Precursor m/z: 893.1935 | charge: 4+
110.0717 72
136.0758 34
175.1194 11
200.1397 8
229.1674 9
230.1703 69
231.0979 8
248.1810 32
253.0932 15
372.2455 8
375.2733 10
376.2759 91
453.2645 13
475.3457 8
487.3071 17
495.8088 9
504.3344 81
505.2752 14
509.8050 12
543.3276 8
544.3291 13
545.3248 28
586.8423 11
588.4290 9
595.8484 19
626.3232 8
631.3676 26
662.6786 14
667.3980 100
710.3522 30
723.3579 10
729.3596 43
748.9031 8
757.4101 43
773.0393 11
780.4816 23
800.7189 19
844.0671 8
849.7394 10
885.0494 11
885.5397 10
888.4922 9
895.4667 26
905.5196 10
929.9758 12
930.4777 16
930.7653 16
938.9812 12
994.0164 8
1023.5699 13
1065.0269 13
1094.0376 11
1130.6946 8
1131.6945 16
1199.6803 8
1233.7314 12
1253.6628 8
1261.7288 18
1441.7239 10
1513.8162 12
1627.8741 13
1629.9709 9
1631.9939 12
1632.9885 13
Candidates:
1. [TMT6plex]-RIWYGIATAHDFESHDGMTEENLYQK[TMT6plex], 0.99
Modified residues: a TMT 6/10/11-plex tag on the N-terminus and a TMT 6/10/11-plex tag on K26
Formula: C154[13C]8H239N39[15N]2O48S
Error: -0.1 ppm
Intensity explained: 77%
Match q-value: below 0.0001
Source protein: Photosystem I P700 chlorophyll a apoprotein A2 (psaB, Q31LJ1)
Residues: 20-45
Precursor neutral mass: 3568.745 Da
Fragment annotation:
m/z 110.07: immonium H
m/z 136.08: immonium Y
m/z 230.17: intact tag
m/z 231.10: int. TE
m/z 253.09: int. HD
m/z 376.28: y1
m/z 453.26: b5 2+
m/z 487.31: y2-NH3
m/z 504.33: y2
m/z 505.28: b11 3+
m/z 509.81: b6 2+
m/z 545.32: b7 2+
m/z 586.84: b8-H2O 2+
m/z 595.85: b8 2+
m/z 626.32: b14 3+
m/z 631.37: b9 2+
m/z 667.40: y3
m/z 710.35: b16 3+
m/z 729.36: b17 3+
m/z 748.90: b11-NH3 2+
m/z 757.41: b11 2+
m/z 773.04: b18 3+
m/z 780.48: y4
m/z 849.74: b20 3+
m/z 888.49: b5-NH3
m/z 895.47: b13 2+
m/z 905.52: b5
m/z 929.98: b14-H2O 2+
m/z 930.48: b14-H2O 2+ iso1
m/z 930.77: b22 3+
m/z 938.98: b14 2+
m/z 1023.57: y6
m/z 1065.03: b16 2+
m/z 1233.73: a9
m/z 1253.66: y8
m/z 1261.73: b9
m/z 1441.72: y10
m/z 1513.82: b11

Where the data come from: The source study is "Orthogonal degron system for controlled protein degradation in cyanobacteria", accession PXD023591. Source species: Synechococcus elongatus PCC 7942 = FACHB-805. The sample: strain: PCC 7942; method: TMT labelling, nanoLC-MS/MS Q Exactive HF-X, HCD DDA; mixed conditions: uninduced, 2 h induced, 4 h induced degron system (3 replicates each). Digestion: trypsin.